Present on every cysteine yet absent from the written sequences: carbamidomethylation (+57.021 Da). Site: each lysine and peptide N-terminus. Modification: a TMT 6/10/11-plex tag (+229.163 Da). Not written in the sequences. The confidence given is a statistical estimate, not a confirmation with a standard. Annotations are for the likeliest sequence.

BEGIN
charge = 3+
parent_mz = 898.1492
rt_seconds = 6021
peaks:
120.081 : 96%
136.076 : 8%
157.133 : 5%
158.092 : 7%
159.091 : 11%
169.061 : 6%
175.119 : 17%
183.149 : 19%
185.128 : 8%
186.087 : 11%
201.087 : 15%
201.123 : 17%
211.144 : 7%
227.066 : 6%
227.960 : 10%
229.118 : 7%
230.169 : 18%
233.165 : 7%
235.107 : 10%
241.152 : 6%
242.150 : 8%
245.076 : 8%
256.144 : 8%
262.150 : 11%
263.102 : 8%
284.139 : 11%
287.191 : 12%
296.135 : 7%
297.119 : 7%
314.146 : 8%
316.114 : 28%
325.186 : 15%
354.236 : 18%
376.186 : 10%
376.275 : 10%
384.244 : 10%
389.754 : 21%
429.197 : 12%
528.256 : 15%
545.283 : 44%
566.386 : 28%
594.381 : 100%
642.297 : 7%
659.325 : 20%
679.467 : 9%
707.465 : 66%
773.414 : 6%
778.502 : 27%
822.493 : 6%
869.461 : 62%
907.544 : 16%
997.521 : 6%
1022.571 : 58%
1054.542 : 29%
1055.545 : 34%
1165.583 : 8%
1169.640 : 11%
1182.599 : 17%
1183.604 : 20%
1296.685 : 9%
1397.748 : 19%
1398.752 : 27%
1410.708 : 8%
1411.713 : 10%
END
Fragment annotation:
* 120.081 = immonium F
* 157.133 = int(LA-CO)
* 158.092 = y1-NH3
* 159.091 = immonium W
* 175.119 = y1
* 183.149 = int(PI-CO)
* 185.128 = int(LA)
* 186.087 = int(QG)
* 201.087 = int(AE)
* 201.123 = int(LD-CO)
* 211.144 = int(PI)
* 227.066 = int(ED-H2O)
* 229.118 = int(LD)
* 230.169 = whole tag
* 235.107 = int(DF-CO)
* 242.150 = int(IQ)
* 245.076 = int(ED)
* 256.144 = int(PW-CO)
* 262.150 = y2
* 263.102 = int(DF)
* 284.139 = int(PW)
* 287.191 = b1
* 314.146 = int(QGQ)
* 316.114 = int(AED)
* 325.186 = int(PIN)
* 376.186 = int(DFL)
* 384.244 = b2
* 429.197 = int(LAED)
* 528.256 = y4-NH3
* 545.283 = y4
* 566.386 = a4
* 594.381 = b4
* 642.297 = y5-NH3
* 659.325 = y5
* 679.467 = a5
* 707.465 = b5
* 778.502 = b6
* 869.461 = y7
* 907.544 = b7
* 997.521 = y8
* 1022.571 = b8
* 1054.542 = y9
* 1055.545 = y9 M+1
* 1165.583 = y10-NH3
* 1169.640 = b9
* 1182.599 = y10
* 1183.604 = y10 M+1
* 1397.748 = b11
* 1398.752 = b11 M+1
* 1410.708 = y12
* 1411.713 = y12 M+1
First choice: GPPILAEDFLDIQGQPINPWSR
Reliability: very strong
Not ruled out: nothing close
PTMs: only the fixed ones
Error: +1.3 ppm
Matched intensity: 90%
Backbone bonds with an ion: 18 of 21
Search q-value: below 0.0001
Organism: Drosophila melanogaster
Precursor neutral mass: 2691.426 Da
Order not shown by the fragments: P3-I4, P16-I17, P19-W20

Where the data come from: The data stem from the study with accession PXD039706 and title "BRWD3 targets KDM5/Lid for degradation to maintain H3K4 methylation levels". Source species: Drosophila melanogaster. Protease: trypsin. Run on Orbitrap Fusion, fragmented with HCD.